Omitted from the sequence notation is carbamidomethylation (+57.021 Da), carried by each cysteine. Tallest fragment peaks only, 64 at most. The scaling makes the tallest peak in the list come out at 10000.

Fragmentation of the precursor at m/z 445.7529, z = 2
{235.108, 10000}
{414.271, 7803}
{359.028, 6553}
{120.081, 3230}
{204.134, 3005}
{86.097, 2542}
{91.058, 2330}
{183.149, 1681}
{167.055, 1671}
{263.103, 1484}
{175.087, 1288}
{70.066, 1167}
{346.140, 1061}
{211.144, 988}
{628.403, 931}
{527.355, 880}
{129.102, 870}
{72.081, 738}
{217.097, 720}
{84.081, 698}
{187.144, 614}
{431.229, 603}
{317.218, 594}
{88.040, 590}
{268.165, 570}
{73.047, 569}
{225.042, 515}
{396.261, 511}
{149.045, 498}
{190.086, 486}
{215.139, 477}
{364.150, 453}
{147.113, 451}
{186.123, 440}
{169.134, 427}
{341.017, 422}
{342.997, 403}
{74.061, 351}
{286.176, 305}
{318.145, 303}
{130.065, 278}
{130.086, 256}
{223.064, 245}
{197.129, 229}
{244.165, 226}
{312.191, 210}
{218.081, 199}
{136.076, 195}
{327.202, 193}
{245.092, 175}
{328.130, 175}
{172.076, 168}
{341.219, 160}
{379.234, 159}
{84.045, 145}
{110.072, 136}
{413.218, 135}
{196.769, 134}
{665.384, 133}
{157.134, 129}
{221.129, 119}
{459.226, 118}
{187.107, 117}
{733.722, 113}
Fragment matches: 70.07 is P immonium, 74.06 is T immonium, 84.08 is K-NH3 immonium, 86.10 is L/I immonium, 88.04 is a1+, 120.08 is F immonium, 129.10 is y1-H2O+, 130.09 is y1-NH3+, 147.11 is y1+, 183.15 is int IP-CO, 186.12 is y2-H2O+, 187.11 is y2-NH3+, 187.14 is int TI-CO, 197.13 is int TI-H2O, 204.13 is y2+, 211.14 is int IP, 215.14 is int TI, 235.11 is a2+, 245.09 is b2-H2O+, 263.10 is b2+, 268.17 is int PIG, 312.19 is int TIP, 317.22 is y3+, 346.14 is b3-H2O+, 364.15 is b3+, 379.23 is y7-H2O++, 396.26 is y4-H2O+, 414.27 is y4+, 459.23 is b4-H2O+, 527.36 is y5+, 628.40 is y6+
Candidate: DFTIPIGK (near certain)
Matched intensity: 67%
Backbone bonds with an ion: 6 of 7
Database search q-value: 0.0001
Protein match: Pyruvate dehydrogenase E1 component subunit beta (pdhb, A0A8P4KJZ4)
Order not shown by the fragments: D1-F2

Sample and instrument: The sample originates from Dicentrarchus labrax. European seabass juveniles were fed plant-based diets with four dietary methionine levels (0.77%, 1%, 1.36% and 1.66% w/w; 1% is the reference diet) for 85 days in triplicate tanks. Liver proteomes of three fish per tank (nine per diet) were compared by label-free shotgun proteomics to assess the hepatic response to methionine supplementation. Conditions of this sample: material: liver; time: 85 days of feeding. The protease here was trypsin. What were the spectra measured on? Q Exactive.